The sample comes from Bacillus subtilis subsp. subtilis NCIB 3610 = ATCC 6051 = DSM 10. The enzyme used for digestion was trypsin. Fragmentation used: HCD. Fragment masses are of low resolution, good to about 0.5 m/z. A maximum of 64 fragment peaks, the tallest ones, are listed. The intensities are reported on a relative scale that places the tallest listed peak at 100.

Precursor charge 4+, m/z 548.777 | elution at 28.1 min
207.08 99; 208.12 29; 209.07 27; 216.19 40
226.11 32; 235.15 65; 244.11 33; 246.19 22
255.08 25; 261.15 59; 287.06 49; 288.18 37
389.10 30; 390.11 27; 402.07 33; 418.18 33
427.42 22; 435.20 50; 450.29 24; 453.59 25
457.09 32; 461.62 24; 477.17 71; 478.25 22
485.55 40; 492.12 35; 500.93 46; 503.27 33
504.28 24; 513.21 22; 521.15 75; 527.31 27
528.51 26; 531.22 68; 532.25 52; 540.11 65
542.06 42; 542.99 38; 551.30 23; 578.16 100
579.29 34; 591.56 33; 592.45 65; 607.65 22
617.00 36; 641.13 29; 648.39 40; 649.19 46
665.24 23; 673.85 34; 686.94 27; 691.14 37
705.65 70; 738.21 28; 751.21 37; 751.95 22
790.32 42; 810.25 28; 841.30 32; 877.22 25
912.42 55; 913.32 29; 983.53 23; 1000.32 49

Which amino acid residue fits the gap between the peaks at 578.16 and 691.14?
The gap amounts to 112.98; the matching residue is leucine or isoleucine (L/I) at residue mass 113.08.

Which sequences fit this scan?
KYKPHGVC[+57.0215]LMTGEITSENK [99%]

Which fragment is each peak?
y2 = 261.15, y4 = 477.17, y5 = 578.16, y6 = 691.14, y8 = 877.22, b7 = 810.25, b10^2 = 607.65, b12^2 = 686.94, b13^2 = 751.21, y4 13C = 478.25, y5 13C = 579.29

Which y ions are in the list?
y2, y4, y5, y6 and y8.